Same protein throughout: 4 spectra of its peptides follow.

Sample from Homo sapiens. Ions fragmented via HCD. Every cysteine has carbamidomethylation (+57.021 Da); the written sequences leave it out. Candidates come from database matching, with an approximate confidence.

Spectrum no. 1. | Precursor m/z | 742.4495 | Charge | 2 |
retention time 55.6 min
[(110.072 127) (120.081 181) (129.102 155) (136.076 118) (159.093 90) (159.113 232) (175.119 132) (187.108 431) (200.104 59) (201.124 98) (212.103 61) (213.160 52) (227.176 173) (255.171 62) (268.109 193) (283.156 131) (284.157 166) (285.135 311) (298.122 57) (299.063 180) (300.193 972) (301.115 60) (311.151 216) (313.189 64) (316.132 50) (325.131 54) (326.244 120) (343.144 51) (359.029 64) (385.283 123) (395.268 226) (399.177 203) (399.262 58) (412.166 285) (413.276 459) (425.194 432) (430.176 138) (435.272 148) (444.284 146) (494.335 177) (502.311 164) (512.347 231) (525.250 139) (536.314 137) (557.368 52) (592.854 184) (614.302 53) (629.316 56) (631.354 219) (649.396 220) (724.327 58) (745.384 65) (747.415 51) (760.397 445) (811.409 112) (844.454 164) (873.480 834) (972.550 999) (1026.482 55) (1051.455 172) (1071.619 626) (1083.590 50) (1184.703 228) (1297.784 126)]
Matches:
#1 SVLLVVLEEAQRK [0.99]
Fragment matches:
502.311 → y4
631.354 → y5
760.397 → y6
873.480 → y7
972.550 → y8
1071.619 → y9
536.314 → y9 2+
1184.703 → y10
592.854 → y10 2+
1297.784 → y11
649.396 → y11 2+
187.108 → b2
300.193 → b3
413.276 → b4
512.347 → b5
129.102 → y1-H2O
395.268 → b4-H2O
494.335 → b5-H2O
159.113 → a2
385.283 → a4
200.104 → internal AQ
213.160 → internal VL
227.176 → internal LL
326.244 → internal VLL

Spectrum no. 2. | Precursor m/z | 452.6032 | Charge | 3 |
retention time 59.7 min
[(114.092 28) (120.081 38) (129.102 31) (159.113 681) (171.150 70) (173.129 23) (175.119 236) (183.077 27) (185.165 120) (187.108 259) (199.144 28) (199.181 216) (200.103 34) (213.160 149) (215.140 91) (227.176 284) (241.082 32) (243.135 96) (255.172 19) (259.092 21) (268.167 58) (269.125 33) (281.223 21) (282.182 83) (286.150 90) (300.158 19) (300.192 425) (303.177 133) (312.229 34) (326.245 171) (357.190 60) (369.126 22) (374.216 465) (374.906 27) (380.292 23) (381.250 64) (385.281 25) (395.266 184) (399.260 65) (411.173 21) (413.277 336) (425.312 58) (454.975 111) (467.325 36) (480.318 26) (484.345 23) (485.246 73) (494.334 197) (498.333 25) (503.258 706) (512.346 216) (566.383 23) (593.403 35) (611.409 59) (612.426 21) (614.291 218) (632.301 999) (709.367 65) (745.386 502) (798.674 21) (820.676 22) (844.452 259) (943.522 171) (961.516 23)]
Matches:
#1 SVLLVVLEEAQR [0.99]
Fragment matches:
175.119 → y1
303.177 → y2
374.216 → y3
503.258 → y4
632.301 → y5
745.386 → y6
844.452 → y7
943.522 → y8
187.108 → b2
300.192 → b3
413.277 → b4
512.346 → b5
611.409 → b6
286.150 → y2-NH3
357.190 → y3-NH3
485.246 → y4-H2O
614.291 → y5-H2O
282.182 → b3-H2O
395.266 → b4-H2O
494.334 → b5-H2O
593.403 → b6-H2O
159.113 → a2
385.281 → a4
171.150 → internal VV-CO
185.165 → internal VL-CO
199.144 → internal VV
199.181 → internal LL-CO
200.103 → internal AQ
213.160 → internal VL
215.140 → internal LE-CO
227.176 → internal LL
241.082 → internal EE-H2O
243.135 → internal LE
259.092 → internal EE
312.229 → internal LVV
326.245 → internal VLL
425.312 → internal VLLV

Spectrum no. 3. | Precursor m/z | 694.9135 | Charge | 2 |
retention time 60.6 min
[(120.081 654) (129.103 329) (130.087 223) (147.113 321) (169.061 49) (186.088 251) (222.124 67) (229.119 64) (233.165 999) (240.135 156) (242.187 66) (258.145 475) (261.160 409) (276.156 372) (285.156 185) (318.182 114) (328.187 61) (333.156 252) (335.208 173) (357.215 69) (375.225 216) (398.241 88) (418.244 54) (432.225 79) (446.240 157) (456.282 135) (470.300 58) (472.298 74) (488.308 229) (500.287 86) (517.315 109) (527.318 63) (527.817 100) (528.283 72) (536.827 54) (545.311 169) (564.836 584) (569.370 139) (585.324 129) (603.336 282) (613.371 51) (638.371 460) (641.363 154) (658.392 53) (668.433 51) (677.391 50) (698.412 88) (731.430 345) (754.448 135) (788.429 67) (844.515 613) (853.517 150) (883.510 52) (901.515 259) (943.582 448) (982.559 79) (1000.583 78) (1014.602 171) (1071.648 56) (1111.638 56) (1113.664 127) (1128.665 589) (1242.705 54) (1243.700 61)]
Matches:
#1 LFGQVLKDIVEK [0.99]
Fragment matches:
147.113 → y1
276.156 → y2
375.225 → y3
488.308 → y4
603.336 → y5
731.430 → y6
844.515 → y7
943.582 → y8
472.298 → y8 2+
1071.648 → y9
1128.665 → y10
564.836 → y10 2+
638.371 → y11 2+
261.160 → b2
318.182 → b3
446.240 → b4
545.311 → b5
658.392 → b6
901.515 → b8
1014.602 → b9
1113.664 → b10
1242.705 → b11
129.103 → y1-H2O
130.087 → y1-NH3
258.145 → y2-H2O
357.215 → y3-H2O
470.300 → y4-H2O
585.324 → y5-H2O
527.318 → y9-H2O 2+
527.817 → y9-NH3 2+
1111.638 → y10-NH3
528.283 → b5-NH3
641.363 → b6-NH3
883.510 → b8-H2O
233.165 → a2
418.244 → a4
517.315 → a5
186.088 → internal GQ
229.119 → internal DI
242.187 → internal LK
285.156 → internal GQV
328.187 → internal DIV
333.156 → internal FGQ
398.241 → internal GQVL
432.225 → internal FGQV
456.282 → internal VLKD
120.081 → imm F
1243.700 → b11 isotope

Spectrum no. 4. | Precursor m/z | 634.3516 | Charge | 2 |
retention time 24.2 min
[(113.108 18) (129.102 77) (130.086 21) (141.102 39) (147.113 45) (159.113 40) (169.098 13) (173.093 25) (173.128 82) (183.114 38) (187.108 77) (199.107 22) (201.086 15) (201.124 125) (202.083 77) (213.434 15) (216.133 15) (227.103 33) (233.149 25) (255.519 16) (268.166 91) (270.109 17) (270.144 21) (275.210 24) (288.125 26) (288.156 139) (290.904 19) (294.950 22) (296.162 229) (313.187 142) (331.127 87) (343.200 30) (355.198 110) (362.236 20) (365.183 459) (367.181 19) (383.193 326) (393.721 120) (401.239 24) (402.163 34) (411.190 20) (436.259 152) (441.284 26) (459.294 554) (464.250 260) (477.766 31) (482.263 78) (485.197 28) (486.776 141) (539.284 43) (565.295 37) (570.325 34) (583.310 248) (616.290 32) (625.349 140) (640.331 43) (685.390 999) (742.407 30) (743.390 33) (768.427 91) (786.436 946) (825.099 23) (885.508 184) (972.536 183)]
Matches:
#1 (-17.03)-QALSVTPEPSKK [0.99]
Fragment matches:
147.113 → y1
275.210 → y2
362.236 → y3
459.294 → y4
685.390 → y6
343.200 → y6 2+
786.436 → y7
393.721 → y7 2+
885.508 → y8
972.536 → y9
486.776 → y9 2+
296.162 → b3
383.193 → b4
482.263 → b5
583.310 → b6
129.102 → y1-H2O
130.086 → y1-NH3
441.284 → y4-H2O
570.325 → y5-H2O
768.427 → y7-H2O
477.766 → y9-H2O 2+
365.183 → b4-H2O
464.250 → b5-H2O
565.295 → b6-H2O
268.166 → a3
355.198 → a4
625.349 → parent-H2O 2+
159.113 → internal SV-CO
169.098 → internal SV-H2O
173.128 → internal LS-CO
183.114 → internal LS-H2O
187.108 → internal SV
199.107 → internal TP
201.124 → internal LS
216.133 → internal SK
227.103 → internal PE
270.144 → internal SVT-H2O
288.156 → internal SVT
313.187 → internal PSK
401.239 → internal LSVT
411.190 → internal PEPS
539.284 → internal PEPSK

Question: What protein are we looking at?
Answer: Cobalamin binding intrinsic factor (CBLIF, P27352).

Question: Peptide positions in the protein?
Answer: LFGQVLKDIVEK (198-209), QALSVTPEPSKK (231-242), SVLLVVLEEAQR (341-352), SVLLVVLEEAQRK (341-353).

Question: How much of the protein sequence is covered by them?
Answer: Covered residues: 37/417 (9%).